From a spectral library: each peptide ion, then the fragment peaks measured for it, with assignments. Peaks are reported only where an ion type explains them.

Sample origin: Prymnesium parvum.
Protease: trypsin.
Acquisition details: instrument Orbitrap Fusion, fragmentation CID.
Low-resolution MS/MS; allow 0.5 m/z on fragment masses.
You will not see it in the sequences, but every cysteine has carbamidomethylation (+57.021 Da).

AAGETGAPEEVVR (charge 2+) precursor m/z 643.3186
<pre>
mz[274.2] = 12 y2+
mz[329.2] = 8 b4+
mz[373.3] = 8 y3+
mz[412.2] = 12 b5-H2O+
mz[430.3] = 19 b5+
mz[540.3] = 23 b7-H2O+
mz[558.3] = 44 b7+
mz[563.2] = 21 y11-H2O++
mz[631.3] = 8 y5+
mz[634.3] = 77 precursor-H2O++
mz[728.4] = 100 y6+
mz[799.5] = 8 y7+
mz[856.5] = 45 y8+
mz[957.4] = 20 y9+
mz[1086.6] = 7 y10+
mz[1111.6] = 5 b12+
</pre>
Confidence: secure